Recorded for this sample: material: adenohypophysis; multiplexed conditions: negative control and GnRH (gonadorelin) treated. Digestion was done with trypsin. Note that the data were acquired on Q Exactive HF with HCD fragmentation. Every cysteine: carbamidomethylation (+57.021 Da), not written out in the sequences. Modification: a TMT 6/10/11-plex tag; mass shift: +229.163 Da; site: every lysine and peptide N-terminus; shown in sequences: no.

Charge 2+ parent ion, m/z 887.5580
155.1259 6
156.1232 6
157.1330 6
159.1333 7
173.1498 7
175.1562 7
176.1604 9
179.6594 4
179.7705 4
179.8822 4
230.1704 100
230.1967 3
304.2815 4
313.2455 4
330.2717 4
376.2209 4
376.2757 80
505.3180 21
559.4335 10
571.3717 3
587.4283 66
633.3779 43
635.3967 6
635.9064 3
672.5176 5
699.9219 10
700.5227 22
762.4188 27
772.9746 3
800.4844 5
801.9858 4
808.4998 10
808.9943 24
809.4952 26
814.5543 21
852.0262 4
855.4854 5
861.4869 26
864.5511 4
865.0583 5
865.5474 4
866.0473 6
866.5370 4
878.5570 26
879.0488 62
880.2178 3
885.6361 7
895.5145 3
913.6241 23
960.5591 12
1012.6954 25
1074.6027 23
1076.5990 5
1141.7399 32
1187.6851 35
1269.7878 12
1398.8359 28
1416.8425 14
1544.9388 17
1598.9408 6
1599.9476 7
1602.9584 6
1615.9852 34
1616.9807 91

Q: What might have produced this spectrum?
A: KLNVVEQEK - secure

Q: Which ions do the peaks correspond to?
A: 376.28 -> y1 +K, 505.32 -> y2 +E, 633.38 -> y3 +Q, 762.42 -> y4 +E, 861.49 -> y5 +V, 960.56 -> y6 +V, 1074.60 -> y7 +N, 1187.69 -> y8 +L, 587.43 -> b1 +K, 814.55 -> b3 +LN, 913.62 -> b4 +V, 1012.70 -> b5 +V, 1141.74 -> b6 +E, 571.37 -> b6++, 1269.79 -> b7 +Q, 635.40 -> b7++, 1398.84 -> b8 +E, 699.92 -> b8++, 559.43 -> a1, 672.52 -> a2, 878.56 -> precursor-H2O++, 879.05 -> precursor-NH3++, 230.17 -> tag ion